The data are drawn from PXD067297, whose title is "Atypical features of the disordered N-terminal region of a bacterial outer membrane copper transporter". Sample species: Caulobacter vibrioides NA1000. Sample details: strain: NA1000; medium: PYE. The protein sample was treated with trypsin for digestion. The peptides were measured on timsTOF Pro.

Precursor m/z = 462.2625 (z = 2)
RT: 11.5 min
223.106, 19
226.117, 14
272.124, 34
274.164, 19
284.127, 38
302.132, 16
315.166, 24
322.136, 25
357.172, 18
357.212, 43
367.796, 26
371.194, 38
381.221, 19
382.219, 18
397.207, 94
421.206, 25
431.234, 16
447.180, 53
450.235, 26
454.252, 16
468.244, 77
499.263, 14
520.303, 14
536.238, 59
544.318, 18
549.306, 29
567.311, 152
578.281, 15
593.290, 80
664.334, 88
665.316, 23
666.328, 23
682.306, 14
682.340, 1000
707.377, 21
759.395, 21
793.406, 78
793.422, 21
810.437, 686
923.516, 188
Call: IKDVSYAK - almost certain
Share of listed intensity explained: 80% | Bonds covered: 4 of 7 | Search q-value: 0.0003 | Protein's organism: Caulobacter vibrioides | Neutral mass: 922.510 Da | Order not shown by the fragments: S5-K8
Peaks accounted for:
468.24  y4
567.31  y5
682.34  y6
810.44  y7
357.21  b3
450.24  y4-H2O
549.31  y5-H2O
664.33  y6-H2O
665.32  y6-NH3
793.41  y7-NH3
397.21  y7-NH3 2+
759.40  b7-H2O
923.52  precursor
302.13  internal-DVS
421.21  internal-VSYA